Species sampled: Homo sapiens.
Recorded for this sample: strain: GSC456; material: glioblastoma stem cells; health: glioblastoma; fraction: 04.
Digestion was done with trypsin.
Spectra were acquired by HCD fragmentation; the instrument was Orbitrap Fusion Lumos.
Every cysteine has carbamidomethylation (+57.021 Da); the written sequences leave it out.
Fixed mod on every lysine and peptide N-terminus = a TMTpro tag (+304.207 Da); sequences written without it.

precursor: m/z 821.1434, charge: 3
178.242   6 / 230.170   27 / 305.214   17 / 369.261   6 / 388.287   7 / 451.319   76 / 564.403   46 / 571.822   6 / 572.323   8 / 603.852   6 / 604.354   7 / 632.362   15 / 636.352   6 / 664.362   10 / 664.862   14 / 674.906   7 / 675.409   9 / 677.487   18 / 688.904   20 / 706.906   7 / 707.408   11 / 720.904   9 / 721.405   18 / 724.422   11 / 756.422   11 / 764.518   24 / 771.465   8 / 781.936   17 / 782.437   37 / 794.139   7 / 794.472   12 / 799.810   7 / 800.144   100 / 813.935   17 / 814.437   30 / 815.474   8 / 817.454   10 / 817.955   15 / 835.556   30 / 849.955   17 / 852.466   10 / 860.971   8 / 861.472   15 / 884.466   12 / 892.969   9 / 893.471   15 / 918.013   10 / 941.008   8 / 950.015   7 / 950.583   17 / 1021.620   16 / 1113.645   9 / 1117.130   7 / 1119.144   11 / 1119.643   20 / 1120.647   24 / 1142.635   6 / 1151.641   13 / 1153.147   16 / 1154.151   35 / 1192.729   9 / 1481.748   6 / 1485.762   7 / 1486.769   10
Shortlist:
#1 KM(ox)EEQGLADASLLK [high, 99%]
Molecular formula: C89[13C]21H188N20[15N]6O33S
Theoretical neutral mass: 2460.4079 Da
Organism: Homo sapiens
Cleavage: one end was not made by the enzyme
Residues the ladder does not order: M2-E4, Q5-G6
Identified fragments: {"451.319": "y(1)+", "564.403": "y(2)+", "677.487": "y(3)+", "764.518": "y(4)+", "835.556": "y(5)+", "950.583": "y(6)+", "1021.620": "y(7)+", "369.261": "b(1)++", "1142.635": "b(4)+", "571.822": "b(4)++", "664.362": "b(6)++", "720.904": "b(7)++", "756.422": "b(8)++", "813.935": "b(9)++", "892.969": "b(11)++", "799.810": "prec-CH4SO+++", "815.474": "prec-NH3+++", "305.214": "cleaved tag", "572.323": "b(4)++ 13C", "664.862": "b(6)++ 13C", "814.437": "b(9)++ 13C", "893.471": "b(11)++ 13C"}